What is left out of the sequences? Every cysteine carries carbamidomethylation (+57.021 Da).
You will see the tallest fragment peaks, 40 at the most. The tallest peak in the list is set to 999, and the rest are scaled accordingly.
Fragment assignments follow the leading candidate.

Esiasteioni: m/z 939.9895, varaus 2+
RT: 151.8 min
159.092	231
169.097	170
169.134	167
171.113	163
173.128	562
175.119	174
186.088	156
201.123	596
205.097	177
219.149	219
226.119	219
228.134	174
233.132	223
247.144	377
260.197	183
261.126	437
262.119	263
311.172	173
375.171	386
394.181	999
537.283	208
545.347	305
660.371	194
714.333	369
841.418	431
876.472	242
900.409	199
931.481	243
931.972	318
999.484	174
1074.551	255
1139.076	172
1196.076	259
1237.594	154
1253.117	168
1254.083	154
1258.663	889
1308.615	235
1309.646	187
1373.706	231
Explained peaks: 260.197: y(2) | 545.347: y(4) | 660.371: y(5) | 1258.663: y(11) | 247.144: b(2) | 394.181: b(3) | 219.149: a(2) | 931.481: prec-17^2+ | 375.171: internal M[+15.9949]LN | 159.092: imm(W)
Shortlist:
* FVM[+15.9949]LNPSDSIVDWVLK (prob. 0.90)
Molecular formula: C87H135N19O25S; Calculated mass: 1877.9597 Da; Precursor mass error: +2.5 ppm; Matched intensity: 35%; Cleavages seen: 6 of 15; Source protein: Fumarate hydratase class I (fumA, Q1LL24); Precursor neutral mass: 1877.964 Da; Order not fixed by the main ion series: F1-V2, L4-N5, P6-V11, W13-V14, L15-K16

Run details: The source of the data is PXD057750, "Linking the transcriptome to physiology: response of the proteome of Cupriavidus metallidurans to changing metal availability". Taxonomy: Cupriavidus metallidurans CH34. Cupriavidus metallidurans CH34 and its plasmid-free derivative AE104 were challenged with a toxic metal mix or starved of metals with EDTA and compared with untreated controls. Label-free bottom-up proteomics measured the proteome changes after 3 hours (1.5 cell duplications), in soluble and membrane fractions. Conditions of this sample: medium: Tris-buffered mineral salt medium with sodium gluconate. Digestion protease: trypsin. The fragmentation method was HCD, and the measurements were made on Orbitrap Exploris 480.